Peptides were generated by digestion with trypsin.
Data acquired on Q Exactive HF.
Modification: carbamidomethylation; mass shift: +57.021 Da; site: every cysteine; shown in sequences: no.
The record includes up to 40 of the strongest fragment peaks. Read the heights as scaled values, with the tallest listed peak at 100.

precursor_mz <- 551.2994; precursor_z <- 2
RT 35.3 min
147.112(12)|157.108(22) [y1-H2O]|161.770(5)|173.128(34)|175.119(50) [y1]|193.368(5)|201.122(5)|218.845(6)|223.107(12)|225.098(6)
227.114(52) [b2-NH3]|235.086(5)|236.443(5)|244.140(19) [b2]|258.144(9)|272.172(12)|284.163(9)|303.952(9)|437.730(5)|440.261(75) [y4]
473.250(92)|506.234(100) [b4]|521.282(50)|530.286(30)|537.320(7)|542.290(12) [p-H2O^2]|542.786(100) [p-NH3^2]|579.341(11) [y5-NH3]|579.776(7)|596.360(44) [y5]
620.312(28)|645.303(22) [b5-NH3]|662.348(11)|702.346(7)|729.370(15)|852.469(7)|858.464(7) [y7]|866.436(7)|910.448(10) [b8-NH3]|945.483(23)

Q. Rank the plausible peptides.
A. SRFDRPPAR - 0.99